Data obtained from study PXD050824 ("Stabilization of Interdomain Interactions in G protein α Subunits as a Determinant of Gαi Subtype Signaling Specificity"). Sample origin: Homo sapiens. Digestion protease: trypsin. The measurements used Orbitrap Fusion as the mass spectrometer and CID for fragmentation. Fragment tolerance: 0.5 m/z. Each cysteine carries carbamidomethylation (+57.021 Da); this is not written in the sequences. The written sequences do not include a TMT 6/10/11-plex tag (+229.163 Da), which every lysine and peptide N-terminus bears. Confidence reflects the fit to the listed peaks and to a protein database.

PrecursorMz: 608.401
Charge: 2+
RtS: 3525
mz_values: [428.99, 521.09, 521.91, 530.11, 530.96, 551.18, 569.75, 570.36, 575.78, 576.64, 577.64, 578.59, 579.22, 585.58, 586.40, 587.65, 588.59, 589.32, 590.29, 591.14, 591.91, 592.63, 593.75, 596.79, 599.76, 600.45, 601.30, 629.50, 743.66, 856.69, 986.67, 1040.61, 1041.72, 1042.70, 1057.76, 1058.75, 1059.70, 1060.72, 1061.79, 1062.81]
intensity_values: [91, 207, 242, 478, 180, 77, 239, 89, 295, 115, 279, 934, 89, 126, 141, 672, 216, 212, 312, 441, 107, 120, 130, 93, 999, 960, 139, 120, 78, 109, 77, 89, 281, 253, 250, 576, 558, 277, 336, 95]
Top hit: KGVLANR
Estimated confidence: 0.90
Lower-ranked matches: none in contention
PTMs: only the fixed ones
Formula: C48[13C]8H100N14[15N]2O13
Calculated mass: 1214.7865 Da
Matched intensity: 23%
Bond coverage: 4 of 6
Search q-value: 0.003
Protein: Dehydrogenase/reductase SDR family member 2, mitochondrial (DHRS2, Q13268)
Location: 31-37
Protein's organism: Homo sapiens
Peak identities:
428.99: b4++
587.65: b1
588.59: b1 M+1
599.76: precursor-H2O++
629.50: y6
743.66: b3
856.69: b4
1041.72: b6